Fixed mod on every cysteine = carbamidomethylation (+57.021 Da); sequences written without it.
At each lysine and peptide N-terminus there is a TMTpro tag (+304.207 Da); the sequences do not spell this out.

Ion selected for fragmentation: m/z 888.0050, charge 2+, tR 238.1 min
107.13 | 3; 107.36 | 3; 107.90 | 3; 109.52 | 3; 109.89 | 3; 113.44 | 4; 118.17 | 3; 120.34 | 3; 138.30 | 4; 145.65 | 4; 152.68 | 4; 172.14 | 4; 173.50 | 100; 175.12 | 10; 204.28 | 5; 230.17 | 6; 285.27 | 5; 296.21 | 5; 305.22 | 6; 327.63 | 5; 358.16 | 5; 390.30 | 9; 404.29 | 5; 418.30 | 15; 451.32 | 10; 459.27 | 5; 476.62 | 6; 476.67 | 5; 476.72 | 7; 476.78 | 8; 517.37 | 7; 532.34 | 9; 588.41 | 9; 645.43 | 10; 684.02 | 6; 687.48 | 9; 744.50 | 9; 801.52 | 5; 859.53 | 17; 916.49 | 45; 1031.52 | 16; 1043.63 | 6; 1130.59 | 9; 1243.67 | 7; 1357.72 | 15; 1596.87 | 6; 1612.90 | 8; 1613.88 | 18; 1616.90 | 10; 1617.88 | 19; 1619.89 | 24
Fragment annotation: 175.12 = y(1); 305.22 = intact tag; 390.30 = a(1); 418.30 = b(1); 459.27 = y(4); 532.34 = b(2); 645.43 = b(3); 744.50 = b(4); 859.53 = b(5); 916.49 = y(9); 1031.52 = y(10); 1043.63 = b(7); 1130.59 = y(11); 1243.67 = y(12); 1357.72 = y(13)
Possible peptides:
1. LNLVDLAGSENIGR (prob. 99%)
Elemental formula: C70[13C]7H132N20[15N]2O25; Precursor error: +2.5 ppm; Explained intensity: 36%; Bonds covered: 8 of 13; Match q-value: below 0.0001; From protein: Kinesin-like protein KIF11 (Kif11, Q6P9P6); Taxon: Mus musculus

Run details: Taxonomy: Mus musculus. Enzyme used for proteolysis: trypsin. Note that the data were acquired on Orbitrap Fusion with HCD fragmentation.